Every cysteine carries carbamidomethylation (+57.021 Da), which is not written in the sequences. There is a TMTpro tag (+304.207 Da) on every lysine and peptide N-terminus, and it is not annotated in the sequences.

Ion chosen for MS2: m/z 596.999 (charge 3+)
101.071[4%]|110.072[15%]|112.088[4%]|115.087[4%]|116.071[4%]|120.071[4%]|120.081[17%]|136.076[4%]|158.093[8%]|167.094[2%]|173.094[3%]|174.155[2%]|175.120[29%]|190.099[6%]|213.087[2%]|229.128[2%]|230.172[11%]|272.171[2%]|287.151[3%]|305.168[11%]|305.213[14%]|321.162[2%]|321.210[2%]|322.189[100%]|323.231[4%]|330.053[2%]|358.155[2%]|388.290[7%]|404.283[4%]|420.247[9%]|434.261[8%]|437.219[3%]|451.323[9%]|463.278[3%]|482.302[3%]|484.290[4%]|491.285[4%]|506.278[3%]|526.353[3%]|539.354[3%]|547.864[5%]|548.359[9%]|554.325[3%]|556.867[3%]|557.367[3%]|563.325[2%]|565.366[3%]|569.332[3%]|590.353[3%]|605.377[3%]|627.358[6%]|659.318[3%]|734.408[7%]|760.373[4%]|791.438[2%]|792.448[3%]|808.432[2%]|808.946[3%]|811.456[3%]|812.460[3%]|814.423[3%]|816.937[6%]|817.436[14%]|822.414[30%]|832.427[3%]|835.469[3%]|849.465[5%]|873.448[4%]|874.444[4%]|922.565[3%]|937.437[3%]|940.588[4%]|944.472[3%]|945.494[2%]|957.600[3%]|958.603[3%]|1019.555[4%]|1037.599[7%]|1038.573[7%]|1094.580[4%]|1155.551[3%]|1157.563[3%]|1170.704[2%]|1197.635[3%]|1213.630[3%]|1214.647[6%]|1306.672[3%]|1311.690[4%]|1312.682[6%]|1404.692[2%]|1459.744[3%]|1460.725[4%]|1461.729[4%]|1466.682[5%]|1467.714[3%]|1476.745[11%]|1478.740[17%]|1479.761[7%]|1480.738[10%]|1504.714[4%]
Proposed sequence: DKDGTQVDFR
Est. probability: 99%
Elemental formula: C65[13C]14H127N17[15N]4O25
Bonds covered: 8 of 9
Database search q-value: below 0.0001
Precursor neutral mass: 1787.975 Da
Order not shown by the fragments: G4-T5
What each peak is: y2+ = 322.19 | y7+ = 822.41 | y1+ = 175.12 | imm. F = 120.08 | tag ion = 305.21 | b1+ = 420.25 | y1-NH3+ = 158.09 | b8++ = 734.41 | b6++ = 627.36 | imm. R-NH3 = 112.09 | b3++ = 484.29 | imm. Q = 101.07 | y3+ = 437.22 | b5-H2O++ = 554.33 | y8+ = 937.44 | b5++ = 563.33

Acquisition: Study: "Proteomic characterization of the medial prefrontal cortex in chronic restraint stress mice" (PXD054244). This one is from Mus musculus. Conditions of this sample: material: medial prefrontal cortex. The enzyme used for digestion was trypsin. Mass spectrometer: Orbitrap Fusion Lumos.